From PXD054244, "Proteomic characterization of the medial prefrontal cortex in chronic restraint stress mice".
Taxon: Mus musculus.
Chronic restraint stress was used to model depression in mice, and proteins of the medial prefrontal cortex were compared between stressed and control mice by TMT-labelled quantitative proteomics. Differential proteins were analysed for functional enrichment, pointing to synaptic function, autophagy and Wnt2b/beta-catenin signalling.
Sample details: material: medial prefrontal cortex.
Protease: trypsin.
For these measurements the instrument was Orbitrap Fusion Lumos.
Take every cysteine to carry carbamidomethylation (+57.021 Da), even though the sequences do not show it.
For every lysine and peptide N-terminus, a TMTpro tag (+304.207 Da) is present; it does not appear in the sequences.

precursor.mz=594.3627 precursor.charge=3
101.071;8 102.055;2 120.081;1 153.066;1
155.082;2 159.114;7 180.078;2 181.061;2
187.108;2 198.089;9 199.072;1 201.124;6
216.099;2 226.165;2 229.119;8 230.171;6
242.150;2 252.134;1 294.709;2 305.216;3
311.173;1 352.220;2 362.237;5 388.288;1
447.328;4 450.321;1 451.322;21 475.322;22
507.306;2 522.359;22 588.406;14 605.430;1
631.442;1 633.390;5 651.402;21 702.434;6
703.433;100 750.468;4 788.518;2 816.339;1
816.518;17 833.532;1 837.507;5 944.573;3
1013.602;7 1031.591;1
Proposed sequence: GILDIQSVEAK
P(correct): 99%
Mods: only the fixed ones
Calculated monoisotopic mass: 1780.0591 Da
Mass error: +4.0 ppm
Source protein: Small VCP/p97-interacting protein (Svip, Q3UZP4)
Observed mass: 1780.066 Da
Order not shown by the fragments: none
Ion assignments:
101.071,imm Q
102.055,imm E
159.114,internal-SV-CO
187.108,internal-SV
198.089,internal-QS-H2O
201.124,internal-LD-CO
216.099,internal-QS
226.165,y1++
229.119,internal-LD
242.150,internal-IQ
305.216,cleaved tag
362.237,b1
447.328,a2
451.322,y1
475.322,b2
522.359,y2
588.406,b3
633.390,y3-H2O
651.402,y3
703.433,b4
750.468,y4
788.518,a5
816.518,b5
837.507,y5
944.573,b6
1013.602,b7-H2O